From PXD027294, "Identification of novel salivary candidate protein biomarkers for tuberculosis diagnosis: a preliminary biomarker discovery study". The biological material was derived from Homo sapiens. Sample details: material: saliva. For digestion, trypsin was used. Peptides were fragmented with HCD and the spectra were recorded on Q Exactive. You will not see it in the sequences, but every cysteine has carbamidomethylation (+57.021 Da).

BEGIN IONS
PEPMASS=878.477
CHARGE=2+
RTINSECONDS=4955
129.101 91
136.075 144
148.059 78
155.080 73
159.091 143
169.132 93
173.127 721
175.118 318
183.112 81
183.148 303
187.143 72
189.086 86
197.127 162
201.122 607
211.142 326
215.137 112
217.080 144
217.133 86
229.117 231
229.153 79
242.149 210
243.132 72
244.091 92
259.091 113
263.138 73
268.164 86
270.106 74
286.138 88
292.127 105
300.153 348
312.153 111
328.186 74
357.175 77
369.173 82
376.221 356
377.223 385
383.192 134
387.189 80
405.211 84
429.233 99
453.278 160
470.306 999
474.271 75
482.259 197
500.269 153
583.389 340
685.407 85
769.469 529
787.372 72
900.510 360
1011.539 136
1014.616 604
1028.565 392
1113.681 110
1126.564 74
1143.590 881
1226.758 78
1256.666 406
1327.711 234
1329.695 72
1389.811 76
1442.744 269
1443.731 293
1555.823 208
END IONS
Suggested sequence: TVLDAIDQMWLPVVR (almost certain, 99%)
Mods: none; Theoretical neutral mass: 1754.9389 Da; Observed mass: 1754.939 Da; Cleavage: one end was not made by the enzyme; Residues the ladder does not order: T1-V2, P12-V14
Labelled peaks: 470.306 y4, 1143.590 y9, 173.127 a2, 201.122 b2, 769.469 y6, 1256.666 y10, 1028.565 y8, 900.510 y7, 300.153 internal LDA, 583.389 y5, 211.142 internal LP, 175.118 y1, 183.148 internal LP-CO, 1442.744 y12, 1327.711 y11, 229.117 internal LD, 1555.823 y13, 482.259 b5-H2O, 197.127 internal PV, 453.278 y4-NH3, 500.269 b5, 159.091 Imm-W, 1011.539 y8-NH3, 429.233 b4, 169.132 internal PV-CO, 244.091 internal DQ, 183.112 b2-H2O, 357.175 internal IDQ, 328.186 internal VLD, 1126.564 y9-NH3